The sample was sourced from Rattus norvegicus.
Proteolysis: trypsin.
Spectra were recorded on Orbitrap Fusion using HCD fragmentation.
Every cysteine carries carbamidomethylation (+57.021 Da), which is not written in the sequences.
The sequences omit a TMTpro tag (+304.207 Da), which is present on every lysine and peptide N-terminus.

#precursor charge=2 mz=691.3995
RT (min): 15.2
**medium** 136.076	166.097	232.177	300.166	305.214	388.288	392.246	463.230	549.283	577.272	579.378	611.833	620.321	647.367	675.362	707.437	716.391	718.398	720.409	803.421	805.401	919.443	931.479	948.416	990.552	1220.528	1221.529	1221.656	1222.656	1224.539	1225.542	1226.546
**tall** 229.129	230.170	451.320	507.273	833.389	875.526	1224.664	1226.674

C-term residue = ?
Lysine, K.

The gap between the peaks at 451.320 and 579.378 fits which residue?
The two peaks differ by 128.058; this matches glutamine (Q), residue mass 128.059.

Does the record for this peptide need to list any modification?
Negative.

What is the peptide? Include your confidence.
SDPAQQK
Confidence: 99%

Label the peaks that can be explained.
305.21 (intact tag), 392.25 (b1), 451.32 (y1), 507.27 (b2), 579.38 (y2), 647.37 (a4), 675.36 (b4), 707.44 (y3), 803.42 (b5), 875.53 (y5), 931.48 (b6), 990.55 (y6)

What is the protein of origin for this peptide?
AN1-type zinc finger protein 2B (Zfand2b, Q4KLG9), residues 86 to 92.